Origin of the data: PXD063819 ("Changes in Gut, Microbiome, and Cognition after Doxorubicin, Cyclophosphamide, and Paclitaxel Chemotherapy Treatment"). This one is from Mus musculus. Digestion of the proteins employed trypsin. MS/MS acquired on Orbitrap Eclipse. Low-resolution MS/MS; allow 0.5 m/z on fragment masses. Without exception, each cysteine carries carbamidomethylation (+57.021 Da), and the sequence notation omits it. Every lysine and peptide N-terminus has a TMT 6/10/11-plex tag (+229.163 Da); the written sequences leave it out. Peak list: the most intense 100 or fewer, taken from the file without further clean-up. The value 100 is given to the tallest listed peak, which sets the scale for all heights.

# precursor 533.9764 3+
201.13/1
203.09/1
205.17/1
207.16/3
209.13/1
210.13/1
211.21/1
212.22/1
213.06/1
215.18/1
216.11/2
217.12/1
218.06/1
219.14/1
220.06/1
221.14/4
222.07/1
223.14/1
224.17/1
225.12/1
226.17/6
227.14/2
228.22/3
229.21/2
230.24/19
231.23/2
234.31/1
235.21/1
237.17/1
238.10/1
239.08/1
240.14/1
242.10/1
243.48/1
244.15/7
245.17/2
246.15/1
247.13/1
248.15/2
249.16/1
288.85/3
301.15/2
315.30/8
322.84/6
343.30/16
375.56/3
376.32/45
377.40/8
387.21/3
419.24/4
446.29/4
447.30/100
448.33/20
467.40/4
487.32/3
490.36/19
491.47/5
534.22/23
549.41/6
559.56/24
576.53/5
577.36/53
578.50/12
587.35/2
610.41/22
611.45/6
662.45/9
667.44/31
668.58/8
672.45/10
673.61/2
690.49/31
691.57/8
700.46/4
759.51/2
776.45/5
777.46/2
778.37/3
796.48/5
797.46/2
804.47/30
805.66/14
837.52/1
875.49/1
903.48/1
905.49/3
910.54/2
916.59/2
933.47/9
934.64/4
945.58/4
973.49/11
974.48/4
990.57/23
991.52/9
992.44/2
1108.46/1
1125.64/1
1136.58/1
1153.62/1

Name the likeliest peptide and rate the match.
IFSLNEGYAK (99%)

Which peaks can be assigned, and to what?
a1	315.30
b1	343.30
y1	376.32
y1 iso1	377.40
y2	447.30
y2 iso1	448.33
b6^2	467.40
b2	490.36
b2 iso1	491.47
a3	549.41
b3 or b8^2	577.36
y3	610.41
y3 iso1	611.45
a4	662.45
y4	667.44
y4 iso1	668.58
b4-18	672.45
b4-18 iso1	673.61
b4	690.49
b4 iso1	691.57
y5	796.48
y5 iso1	797.46
b5	804.47
b5 iso1	805.66
b6	933.47
b6 iso1	934.64
b7	990.57
b7 iso1	991.52